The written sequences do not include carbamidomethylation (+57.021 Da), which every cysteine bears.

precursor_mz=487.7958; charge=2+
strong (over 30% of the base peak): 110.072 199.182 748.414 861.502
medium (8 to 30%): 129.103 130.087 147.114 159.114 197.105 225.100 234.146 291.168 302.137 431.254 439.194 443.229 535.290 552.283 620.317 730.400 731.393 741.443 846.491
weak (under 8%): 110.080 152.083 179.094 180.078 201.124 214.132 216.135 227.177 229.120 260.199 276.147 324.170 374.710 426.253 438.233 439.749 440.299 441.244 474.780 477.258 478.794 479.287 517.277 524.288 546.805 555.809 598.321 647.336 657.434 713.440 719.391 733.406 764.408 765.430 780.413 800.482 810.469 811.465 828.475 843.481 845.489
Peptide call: LIGRPFGSK (confidence 99%)
Modifications: none; Formula: C45H75N13O11; Calculated monoisotopic mass: 973.5709 Da; Mass error: +6.3 ppm; Source protein: tRNA (adenine(58)-N(1))-methyltransferase catalytic subunit TRMT61A (TRMT61A, Q96FX7); Position in protein: 49-57; Protein's organism: Homo sapiens; Precursor neutral mass: 973.577 Da; Order not fixed by the main ion series: G3-R4
Assigned peaks: {"y7": 748.414, "a2": 199.182, "y8": 861.502, "y1-H2O": 129.103, "y1-NH3": 130.087, "y1": 147.114, "y8^2": 431.254, "y7-NH3": 731.393, "b7": 741.443, "y3": 291.168, "y5": 535.290, "y7-H2O": 730.400, "y2": 234.146, "a8": 800.482, "b8": 828.475, "b4": 440.299, "b2": 227.177, "y8-H2O": 843.481, "y7^2": 374.710, "internal-GR": 214.132, "y2-H2O": 216.135, "b8-H2O": 810.469, "y5-H2O": 517.277, "parent-NH3^2": 479.287, "y4": 438.233, "parent-H2O^2": 478.794}

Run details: The sample is from Homo sapiens. The experiment used HCD for fragmentation.